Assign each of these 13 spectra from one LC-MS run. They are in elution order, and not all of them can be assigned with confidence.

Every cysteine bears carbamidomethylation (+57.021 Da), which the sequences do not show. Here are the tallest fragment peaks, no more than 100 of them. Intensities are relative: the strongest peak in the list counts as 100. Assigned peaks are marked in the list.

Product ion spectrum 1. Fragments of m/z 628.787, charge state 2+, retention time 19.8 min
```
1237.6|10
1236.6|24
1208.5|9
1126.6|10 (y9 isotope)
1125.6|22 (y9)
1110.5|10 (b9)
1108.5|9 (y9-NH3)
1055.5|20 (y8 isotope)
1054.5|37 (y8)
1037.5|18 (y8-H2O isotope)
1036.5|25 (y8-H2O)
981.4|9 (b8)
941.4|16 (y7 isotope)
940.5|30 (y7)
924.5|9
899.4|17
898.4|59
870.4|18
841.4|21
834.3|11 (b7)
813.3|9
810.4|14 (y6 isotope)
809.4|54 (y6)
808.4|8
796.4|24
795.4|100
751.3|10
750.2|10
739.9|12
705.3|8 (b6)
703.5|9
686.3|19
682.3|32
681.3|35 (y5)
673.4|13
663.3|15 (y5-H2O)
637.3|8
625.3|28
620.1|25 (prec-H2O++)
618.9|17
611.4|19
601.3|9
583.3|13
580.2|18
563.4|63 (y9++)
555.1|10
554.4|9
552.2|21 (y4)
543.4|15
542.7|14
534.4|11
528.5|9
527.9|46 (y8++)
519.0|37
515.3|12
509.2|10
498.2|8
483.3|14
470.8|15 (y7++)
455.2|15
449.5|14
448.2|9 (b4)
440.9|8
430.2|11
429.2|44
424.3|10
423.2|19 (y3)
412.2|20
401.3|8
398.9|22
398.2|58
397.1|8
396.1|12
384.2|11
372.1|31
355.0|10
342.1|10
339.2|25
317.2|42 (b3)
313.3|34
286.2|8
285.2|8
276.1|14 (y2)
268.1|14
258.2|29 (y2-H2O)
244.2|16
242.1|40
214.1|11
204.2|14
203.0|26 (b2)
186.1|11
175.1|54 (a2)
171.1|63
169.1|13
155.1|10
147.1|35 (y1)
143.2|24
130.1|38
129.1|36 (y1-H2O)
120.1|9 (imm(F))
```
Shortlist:
- MANMKEEFEK	99%

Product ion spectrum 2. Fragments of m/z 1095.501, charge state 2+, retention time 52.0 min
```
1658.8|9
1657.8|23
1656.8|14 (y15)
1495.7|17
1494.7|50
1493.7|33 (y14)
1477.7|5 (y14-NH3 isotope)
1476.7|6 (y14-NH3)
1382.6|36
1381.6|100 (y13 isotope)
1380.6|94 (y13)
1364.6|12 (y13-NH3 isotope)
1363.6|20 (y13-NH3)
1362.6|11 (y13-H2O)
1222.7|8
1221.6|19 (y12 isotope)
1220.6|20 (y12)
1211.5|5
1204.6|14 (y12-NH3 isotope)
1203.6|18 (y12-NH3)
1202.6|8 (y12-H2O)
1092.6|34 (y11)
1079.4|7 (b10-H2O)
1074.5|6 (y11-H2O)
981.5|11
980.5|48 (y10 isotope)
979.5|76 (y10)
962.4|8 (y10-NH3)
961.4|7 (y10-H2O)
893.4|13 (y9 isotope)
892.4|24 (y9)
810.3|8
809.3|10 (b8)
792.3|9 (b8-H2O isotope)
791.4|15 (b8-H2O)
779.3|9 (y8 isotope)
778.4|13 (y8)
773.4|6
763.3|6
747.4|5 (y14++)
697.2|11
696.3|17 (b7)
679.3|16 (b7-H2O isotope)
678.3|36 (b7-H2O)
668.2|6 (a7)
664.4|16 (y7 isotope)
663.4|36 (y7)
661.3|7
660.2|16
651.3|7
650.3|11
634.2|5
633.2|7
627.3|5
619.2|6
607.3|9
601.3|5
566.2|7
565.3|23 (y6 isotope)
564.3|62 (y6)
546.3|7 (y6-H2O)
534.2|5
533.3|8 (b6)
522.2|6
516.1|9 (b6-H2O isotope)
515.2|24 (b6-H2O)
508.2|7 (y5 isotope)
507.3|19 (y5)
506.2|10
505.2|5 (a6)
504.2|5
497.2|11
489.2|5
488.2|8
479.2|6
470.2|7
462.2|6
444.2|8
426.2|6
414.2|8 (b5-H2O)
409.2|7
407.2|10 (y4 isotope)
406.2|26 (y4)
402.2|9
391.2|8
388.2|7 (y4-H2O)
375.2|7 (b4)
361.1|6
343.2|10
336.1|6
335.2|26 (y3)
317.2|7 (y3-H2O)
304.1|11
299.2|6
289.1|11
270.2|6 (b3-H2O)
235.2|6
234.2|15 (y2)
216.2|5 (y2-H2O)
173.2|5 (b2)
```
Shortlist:
- ATDSGTYICQLSNDVGTATSK isolated at M+1	80%
- ATDSGTYICQ(+0.98)LSNDVGTATSK	10%
A deamidated peptide is hard to tell from a heavier isotope of the unmodified one.

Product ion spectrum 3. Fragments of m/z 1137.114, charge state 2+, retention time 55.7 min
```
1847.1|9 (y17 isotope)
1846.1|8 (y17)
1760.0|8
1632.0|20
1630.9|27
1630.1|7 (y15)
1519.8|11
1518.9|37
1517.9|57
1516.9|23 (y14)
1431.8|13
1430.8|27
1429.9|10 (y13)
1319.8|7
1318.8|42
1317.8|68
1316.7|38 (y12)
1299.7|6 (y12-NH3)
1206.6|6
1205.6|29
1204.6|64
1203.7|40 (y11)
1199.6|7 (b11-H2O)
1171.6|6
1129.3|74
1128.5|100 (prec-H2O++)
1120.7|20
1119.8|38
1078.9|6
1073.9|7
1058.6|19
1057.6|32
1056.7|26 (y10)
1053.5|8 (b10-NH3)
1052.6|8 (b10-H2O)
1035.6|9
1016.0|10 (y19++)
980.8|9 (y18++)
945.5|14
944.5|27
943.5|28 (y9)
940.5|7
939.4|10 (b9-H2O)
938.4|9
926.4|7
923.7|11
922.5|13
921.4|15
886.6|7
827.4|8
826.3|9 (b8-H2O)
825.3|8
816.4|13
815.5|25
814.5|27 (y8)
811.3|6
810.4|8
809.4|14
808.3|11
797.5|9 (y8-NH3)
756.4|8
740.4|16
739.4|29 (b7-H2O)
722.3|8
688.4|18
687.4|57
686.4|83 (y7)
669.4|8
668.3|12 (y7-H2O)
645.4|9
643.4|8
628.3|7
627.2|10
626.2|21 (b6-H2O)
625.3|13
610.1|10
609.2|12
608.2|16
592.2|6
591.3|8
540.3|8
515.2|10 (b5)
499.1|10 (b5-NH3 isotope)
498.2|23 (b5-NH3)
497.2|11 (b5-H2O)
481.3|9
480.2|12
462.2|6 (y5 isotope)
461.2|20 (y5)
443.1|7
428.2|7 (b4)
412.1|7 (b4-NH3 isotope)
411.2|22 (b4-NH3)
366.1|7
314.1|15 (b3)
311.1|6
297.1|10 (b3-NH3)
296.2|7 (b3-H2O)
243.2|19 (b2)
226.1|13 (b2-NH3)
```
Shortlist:
- QNANSQ(+0.98)LSILFIEKPQGGTVK	45%
- QNANSQLSILFIEKPQ(+0.98)GGTVK	10%
- something else	45%
Positional isomers that this scan does not fully resolve.

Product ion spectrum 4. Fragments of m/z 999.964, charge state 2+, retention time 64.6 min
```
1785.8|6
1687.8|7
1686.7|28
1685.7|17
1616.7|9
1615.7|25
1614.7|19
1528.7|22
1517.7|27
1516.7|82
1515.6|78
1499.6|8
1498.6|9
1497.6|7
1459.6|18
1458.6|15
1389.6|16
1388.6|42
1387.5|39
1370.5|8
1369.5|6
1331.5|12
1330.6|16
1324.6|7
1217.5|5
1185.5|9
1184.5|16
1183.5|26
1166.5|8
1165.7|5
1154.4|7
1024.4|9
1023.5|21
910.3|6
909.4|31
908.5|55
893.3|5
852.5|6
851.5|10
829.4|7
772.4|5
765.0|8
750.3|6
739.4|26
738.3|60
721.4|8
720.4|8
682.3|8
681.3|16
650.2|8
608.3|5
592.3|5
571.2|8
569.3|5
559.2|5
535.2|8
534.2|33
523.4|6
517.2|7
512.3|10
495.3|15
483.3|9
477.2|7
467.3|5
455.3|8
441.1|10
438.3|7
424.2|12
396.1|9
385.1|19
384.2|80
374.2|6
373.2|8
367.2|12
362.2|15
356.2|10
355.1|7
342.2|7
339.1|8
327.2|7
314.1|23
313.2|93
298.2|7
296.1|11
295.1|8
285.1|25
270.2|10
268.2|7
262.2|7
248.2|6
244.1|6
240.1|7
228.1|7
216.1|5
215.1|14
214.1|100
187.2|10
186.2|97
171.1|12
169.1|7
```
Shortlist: unassigned

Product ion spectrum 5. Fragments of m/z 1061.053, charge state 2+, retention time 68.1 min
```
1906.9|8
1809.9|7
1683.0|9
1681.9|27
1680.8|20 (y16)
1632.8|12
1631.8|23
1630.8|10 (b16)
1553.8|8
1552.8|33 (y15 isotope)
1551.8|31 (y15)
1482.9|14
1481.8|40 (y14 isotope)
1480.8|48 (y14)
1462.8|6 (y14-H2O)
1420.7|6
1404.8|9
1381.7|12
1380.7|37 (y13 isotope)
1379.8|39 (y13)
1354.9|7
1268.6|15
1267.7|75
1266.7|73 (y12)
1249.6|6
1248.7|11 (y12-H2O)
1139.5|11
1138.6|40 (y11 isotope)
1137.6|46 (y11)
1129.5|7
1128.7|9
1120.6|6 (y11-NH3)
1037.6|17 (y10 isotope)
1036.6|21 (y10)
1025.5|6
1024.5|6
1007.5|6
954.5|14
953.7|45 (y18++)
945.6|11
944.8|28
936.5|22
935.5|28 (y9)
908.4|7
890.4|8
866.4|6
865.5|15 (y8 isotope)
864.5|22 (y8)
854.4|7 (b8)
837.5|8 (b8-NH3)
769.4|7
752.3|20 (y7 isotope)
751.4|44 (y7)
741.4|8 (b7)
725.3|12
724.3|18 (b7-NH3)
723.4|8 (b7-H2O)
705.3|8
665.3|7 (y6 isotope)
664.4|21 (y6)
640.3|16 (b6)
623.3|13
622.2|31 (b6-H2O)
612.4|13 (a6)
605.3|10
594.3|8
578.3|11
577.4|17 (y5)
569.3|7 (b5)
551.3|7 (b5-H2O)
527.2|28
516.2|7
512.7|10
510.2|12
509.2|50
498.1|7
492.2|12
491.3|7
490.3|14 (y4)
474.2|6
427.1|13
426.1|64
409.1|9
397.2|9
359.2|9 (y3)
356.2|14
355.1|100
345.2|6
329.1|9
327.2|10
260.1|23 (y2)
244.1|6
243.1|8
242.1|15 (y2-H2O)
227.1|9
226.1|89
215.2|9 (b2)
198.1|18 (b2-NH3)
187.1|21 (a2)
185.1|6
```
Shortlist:
- TLPQEATIETTAISSSMVIK isolated at M+1	50%
- something else	50%

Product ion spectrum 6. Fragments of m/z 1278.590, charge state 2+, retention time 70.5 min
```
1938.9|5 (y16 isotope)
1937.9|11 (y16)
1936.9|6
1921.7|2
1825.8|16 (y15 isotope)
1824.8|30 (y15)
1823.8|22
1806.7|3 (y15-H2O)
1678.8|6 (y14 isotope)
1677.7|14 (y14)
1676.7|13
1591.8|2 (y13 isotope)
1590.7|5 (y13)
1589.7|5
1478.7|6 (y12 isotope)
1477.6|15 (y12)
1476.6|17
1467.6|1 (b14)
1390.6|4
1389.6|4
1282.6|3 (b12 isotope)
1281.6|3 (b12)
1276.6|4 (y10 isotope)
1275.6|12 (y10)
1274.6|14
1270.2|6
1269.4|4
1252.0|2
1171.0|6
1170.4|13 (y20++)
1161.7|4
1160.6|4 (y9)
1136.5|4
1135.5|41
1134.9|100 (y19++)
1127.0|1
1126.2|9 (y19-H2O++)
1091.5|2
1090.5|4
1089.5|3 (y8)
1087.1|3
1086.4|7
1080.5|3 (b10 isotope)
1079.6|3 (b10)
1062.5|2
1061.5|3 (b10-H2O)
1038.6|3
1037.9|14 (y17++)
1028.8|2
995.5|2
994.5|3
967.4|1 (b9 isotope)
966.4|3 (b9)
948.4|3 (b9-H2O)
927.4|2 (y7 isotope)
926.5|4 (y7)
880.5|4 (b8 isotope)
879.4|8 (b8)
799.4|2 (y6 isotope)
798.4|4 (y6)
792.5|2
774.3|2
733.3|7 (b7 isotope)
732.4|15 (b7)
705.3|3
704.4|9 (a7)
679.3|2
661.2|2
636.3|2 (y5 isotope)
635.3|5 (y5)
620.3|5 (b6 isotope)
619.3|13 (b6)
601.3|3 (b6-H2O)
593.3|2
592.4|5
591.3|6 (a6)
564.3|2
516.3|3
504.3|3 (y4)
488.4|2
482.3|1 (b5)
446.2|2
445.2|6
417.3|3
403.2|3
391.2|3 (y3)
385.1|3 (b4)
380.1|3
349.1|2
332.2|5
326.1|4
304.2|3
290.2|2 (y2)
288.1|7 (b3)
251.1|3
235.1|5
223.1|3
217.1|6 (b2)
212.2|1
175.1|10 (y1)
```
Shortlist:
- SEAPPHIFSISDN(+0.98)AYQYMLTDR	75%
- SEAPPHIFSISDNAYQ(+0.98)YMLTDR	10%
- something else	15%
Positional isomers that this scan does not fully resolve.

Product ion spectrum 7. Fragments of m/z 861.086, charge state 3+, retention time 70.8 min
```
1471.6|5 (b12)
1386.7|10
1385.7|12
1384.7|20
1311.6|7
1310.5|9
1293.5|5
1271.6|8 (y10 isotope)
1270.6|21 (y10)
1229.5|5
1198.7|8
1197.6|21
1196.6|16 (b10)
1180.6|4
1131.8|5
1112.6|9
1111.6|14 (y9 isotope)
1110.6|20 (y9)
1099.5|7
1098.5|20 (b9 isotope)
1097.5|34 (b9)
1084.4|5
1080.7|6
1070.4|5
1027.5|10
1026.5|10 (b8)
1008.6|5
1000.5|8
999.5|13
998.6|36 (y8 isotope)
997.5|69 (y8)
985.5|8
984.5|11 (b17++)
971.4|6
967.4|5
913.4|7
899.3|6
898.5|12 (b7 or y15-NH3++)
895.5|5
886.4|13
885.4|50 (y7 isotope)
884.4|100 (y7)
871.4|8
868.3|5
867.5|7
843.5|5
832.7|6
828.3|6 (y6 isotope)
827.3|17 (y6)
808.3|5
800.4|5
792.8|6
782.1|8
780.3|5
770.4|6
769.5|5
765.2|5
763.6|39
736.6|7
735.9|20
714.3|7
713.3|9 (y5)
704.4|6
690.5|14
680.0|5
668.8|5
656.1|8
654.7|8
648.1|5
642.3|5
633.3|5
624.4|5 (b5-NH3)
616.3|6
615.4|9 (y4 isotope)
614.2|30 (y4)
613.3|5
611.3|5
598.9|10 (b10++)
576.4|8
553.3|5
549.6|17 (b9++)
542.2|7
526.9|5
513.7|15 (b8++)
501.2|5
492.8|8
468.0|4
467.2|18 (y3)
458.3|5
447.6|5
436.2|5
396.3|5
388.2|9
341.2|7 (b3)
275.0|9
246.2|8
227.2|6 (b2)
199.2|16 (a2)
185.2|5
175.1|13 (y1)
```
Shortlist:
- LINYHQEQAVN(+0.98)CLLGNVFYER	35%
- LIN(+0.98)YHQEQAVNCLLGNVFYER	15%
- LINYHQEQAVNCLLGN(+0.98)VFYER	15%
- LINYHQ(+0.98)EQAVNCLLGNVFYER	10%
- something else	25%
Positional isomers that this scan does not fully resolve.

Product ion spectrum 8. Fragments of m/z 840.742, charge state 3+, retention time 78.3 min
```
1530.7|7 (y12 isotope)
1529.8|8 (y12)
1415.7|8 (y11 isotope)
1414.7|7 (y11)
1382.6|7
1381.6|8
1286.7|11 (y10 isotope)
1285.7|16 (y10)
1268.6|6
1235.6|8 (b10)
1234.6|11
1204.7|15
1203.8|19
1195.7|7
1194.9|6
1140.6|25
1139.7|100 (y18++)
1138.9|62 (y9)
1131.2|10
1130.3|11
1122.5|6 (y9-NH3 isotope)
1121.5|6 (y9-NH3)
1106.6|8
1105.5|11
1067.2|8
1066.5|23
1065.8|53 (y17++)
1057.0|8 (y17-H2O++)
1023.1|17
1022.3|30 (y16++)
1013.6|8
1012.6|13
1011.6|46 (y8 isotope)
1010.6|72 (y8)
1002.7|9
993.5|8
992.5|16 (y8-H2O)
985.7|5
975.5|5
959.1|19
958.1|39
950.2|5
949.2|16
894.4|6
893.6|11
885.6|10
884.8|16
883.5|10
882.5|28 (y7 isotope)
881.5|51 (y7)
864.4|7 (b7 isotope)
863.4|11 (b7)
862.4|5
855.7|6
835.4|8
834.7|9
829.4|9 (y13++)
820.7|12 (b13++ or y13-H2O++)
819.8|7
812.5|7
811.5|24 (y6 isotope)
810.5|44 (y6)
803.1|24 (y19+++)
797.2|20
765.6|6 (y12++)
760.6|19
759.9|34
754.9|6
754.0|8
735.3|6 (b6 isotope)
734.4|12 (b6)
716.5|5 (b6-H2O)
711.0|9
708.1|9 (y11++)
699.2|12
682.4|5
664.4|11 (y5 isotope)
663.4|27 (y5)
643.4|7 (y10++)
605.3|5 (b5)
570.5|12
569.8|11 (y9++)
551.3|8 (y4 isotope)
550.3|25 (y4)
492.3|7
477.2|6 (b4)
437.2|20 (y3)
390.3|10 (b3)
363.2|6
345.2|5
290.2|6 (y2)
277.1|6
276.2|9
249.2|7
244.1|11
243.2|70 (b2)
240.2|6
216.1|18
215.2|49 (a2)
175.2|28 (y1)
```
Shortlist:
- IEFSKEQ(+0.98)QDEFKEAFLLFDR	35%
- IEFSKEQQDEFKEAFLLFDR isolated at M+1	35%
- IEFSKEQQ(+0.98)DEFKEAFLLFDR	15%

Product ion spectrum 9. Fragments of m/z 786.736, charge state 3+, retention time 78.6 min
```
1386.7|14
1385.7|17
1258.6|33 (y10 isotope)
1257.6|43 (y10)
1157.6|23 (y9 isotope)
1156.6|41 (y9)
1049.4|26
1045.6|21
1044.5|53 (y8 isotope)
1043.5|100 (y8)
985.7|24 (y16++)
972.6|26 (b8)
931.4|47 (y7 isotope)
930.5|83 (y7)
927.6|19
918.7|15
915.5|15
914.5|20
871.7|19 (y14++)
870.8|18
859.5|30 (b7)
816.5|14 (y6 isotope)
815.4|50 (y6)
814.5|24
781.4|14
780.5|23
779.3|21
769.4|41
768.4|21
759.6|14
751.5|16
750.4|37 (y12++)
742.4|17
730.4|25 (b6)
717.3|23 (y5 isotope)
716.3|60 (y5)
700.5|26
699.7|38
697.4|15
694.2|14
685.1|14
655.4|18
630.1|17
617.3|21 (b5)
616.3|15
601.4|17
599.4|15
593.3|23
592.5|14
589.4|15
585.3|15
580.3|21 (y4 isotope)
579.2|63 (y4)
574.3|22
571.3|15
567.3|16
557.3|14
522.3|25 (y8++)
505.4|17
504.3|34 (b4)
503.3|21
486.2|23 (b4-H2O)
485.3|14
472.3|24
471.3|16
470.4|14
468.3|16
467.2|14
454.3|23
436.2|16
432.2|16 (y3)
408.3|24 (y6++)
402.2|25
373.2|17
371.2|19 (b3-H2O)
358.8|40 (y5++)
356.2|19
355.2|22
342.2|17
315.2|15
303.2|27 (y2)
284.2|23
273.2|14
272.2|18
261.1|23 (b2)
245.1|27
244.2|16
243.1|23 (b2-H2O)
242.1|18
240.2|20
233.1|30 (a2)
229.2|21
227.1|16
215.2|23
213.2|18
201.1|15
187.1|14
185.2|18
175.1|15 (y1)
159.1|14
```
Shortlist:
- MEKDLLELQ(+0.98)TLIDVHFEQR	75%
- MEKDLLELQTLIDVHFEQR isolated at M+1	15%

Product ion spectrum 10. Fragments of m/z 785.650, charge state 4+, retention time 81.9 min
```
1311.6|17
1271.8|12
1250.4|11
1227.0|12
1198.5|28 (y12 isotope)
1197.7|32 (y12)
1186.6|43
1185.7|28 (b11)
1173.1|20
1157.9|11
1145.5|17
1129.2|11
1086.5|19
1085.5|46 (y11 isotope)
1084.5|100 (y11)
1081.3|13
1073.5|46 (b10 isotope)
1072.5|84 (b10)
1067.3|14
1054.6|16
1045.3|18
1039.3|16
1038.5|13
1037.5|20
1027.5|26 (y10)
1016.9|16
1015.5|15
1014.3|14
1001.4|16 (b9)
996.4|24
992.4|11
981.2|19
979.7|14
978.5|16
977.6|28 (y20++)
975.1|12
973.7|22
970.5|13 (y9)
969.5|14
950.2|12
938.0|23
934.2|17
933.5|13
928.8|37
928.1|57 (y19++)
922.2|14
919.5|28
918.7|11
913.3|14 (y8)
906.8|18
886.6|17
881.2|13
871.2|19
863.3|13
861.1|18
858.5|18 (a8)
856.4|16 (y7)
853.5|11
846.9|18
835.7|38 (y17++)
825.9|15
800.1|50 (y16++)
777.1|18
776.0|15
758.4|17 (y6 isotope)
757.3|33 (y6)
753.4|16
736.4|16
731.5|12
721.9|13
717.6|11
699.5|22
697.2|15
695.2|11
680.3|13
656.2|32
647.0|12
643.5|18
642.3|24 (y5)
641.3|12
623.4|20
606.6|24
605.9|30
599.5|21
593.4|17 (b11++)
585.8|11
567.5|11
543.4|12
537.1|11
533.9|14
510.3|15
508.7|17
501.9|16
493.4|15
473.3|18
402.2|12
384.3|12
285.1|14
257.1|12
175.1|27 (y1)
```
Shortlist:
- SDITKLEVDAIVNAANSSLLGGGGVDGCIHR isolated at M+1	40%
- SDITKLEVDAIVN(+0.98)AANSSLLGGGGVDGCIHR	20%
- SDITKLEVDAIVNAAN(+0.98)SSLLGGGGVDGCIHR	15%
- something else	25%

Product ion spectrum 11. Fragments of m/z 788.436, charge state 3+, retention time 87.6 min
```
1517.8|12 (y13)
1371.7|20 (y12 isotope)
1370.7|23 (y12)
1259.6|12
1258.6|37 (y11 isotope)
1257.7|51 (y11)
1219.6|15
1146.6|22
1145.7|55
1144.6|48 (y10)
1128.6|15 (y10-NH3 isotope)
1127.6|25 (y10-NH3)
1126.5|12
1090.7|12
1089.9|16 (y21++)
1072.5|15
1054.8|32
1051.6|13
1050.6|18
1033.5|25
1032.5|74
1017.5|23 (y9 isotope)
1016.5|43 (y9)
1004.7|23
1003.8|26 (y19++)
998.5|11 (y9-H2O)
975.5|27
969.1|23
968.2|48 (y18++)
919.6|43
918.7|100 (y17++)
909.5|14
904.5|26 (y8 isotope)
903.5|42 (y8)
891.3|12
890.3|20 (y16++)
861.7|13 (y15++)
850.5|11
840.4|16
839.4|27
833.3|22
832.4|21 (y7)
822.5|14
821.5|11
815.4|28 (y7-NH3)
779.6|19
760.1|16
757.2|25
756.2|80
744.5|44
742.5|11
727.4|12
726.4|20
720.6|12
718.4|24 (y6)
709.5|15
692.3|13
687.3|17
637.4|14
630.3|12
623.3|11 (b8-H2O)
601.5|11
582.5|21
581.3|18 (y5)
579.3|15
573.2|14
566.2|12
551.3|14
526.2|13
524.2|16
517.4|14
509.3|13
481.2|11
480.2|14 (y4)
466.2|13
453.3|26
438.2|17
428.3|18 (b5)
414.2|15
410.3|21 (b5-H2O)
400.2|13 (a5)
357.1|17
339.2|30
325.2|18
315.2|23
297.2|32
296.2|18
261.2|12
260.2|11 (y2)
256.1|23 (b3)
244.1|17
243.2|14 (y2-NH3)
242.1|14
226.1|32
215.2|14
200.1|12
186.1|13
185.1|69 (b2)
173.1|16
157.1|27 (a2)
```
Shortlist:
- LAATAVGGGFFLLQLANHTGYIK isolated at M+1	90%

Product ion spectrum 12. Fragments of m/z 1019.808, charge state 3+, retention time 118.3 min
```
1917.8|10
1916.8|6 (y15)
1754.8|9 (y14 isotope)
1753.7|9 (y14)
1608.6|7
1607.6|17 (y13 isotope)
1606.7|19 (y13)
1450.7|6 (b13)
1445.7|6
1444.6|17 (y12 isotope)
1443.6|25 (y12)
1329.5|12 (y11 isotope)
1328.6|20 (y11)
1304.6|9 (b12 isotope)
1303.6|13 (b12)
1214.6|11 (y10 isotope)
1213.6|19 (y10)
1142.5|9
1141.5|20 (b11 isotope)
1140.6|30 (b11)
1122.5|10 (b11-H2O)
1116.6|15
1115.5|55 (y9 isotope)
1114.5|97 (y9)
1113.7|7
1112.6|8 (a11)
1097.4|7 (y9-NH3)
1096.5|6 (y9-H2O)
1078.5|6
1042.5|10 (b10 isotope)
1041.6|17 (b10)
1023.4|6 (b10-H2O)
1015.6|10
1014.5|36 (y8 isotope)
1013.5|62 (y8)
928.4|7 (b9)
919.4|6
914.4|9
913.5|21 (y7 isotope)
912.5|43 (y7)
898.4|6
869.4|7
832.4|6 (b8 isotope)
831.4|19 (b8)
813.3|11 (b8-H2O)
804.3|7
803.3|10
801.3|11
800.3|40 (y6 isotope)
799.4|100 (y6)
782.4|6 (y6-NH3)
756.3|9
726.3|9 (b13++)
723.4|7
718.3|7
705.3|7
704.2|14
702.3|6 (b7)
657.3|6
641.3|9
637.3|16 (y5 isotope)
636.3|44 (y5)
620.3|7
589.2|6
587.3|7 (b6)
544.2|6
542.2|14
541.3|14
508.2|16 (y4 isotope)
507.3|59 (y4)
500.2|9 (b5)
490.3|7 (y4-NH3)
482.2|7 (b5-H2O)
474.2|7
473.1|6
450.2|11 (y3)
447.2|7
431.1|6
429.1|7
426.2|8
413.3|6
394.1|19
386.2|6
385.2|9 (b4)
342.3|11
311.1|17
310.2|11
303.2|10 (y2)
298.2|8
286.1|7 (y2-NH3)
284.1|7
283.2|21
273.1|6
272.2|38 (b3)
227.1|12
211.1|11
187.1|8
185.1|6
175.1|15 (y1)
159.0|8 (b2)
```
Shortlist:
- SALLDSDEPLVYFYDDVTTLYEGFQR isolated at M+1	85%
- something else	15%

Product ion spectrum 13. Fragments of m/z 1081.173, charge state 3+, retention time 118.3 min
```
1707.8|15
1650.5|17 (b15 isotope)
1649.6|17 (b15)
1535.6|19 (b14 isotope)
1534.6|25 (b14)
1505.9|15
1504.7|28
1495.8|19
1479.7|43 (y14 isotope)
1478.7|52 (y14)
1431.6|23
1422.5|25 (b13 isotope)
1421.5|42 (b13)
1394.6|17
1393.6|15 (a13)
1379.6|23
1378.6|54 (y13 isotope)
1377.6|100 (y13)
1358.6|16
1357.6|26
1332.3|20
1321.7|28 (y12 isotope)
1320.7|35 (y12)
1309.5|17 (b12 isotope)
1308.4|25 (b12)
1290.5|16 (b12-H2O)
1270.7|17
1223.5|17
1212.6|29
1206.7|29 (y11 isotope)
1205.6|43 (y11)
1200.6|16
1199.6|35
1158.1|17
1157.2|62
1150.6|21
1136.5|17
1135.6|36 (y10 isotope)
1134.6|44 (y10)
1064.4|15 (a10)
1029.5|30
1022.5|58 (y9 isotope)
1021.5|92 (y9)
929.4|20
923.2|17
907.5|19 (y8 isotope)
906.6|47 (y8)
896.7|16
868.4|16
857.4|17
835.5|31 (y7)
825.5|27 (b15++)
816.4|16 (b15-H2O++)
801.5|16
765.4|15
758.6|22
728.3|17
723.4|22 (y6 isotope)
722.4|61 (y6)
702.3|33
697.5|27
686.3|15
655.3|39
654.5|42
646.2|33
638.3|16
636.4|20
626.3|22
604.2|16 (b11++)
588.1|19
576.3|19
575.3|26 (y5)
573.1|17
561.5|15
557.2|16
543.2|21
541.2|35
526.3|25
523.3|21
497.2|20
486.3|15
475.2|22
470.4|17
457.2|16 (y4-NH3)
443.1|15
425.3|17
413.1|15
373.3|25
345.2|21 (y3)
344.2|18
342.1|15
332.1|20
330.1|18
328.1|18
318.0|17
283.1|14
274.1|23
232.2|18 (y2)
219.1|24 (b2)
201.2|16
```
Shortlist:
- AM(+15.99)VSDDRGEDDTILDLTGDALDAIFTELGR isolated at M+1	60%
- AM(+15.99)VSDDR(+0.98)GEDDTILDLTGDALDAIFTELGR	10%
- something else	30%
A deamidated peptide is hard to tell from a heavier isotope of the unmodified one.

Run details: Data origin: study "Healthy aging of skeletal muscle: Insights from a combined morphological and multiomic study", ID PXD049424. The analysed material came from Homo sapiens. The protease here was trypsin. Spectra were recorded on Orbitrap Fusion Lumos using HCD fragmentation. Fragment m/z values are accurate only to about 0.5.